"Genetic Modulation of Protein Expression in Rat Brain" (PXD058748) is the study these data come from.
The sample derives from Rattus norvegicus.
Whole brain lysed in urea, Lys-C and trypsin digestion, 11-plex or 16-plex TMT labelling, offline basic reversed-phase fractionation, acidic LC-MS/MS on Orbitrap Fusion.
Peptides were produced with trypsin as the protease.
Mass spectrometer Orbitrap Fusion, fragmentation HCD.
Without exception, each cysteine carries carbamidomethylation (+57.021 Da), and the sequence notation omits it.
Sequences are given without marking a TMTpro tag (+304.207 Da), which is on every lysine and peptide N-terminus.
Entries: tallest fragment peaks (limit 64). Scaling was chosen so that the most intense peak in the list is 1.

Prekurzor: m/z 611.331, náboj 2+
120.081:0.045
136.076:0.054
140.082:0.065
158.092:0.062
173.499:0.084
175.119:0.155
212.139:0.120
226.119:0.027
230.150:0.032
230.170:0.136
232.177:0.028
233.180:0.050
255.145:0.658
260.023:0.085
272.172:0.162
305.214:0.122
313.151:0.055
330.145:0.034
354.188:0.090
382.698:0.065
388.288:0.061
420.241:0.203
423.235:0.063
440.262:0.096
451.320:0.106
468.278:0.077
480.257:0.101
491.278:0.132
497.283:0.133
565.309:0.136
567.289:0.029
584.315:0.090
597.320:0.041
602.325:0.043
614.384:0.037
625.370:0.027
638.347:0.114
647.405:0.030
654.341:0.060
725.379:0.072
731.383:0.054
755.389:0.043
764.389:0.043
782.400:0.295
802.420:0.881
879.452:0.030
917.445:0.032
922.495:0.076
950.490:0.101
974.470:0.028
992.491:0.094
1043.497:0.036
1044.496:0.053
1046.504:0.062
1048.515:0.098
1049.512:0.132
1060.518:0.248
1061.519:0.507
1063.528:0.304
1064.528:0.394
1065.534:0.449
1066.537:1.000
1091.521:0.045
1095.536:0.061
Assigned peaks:
y1 175.119
y2 272.172
y4 440.262
y5 497.283
y6 584.315
y7 731.383
y8 802.420
b1 420.241
b2 491.278
b3 638.347
b4 725.379
b5 782.400
b6 879.452
b7 950.490
y1-NH3 158.092
y2-NH3 255.145
y4-NH3 423.235
y5-NH3 480.257
y6-NH3 567.289
b5-H2O 764.389
a7 922.495
precursor-H2O++ 602.325
internal GPA 226.119
internal SGPA 313.151
immonium F 120.081
tag ion 305.214
Top candidate: DAFSGPAPR
How sure: 99%
Share of listed intensity explained: 43%
Bond coverage: 8 of 8
Neutral mass: 1220.647 Da
Residues whose order the peaks leave open: none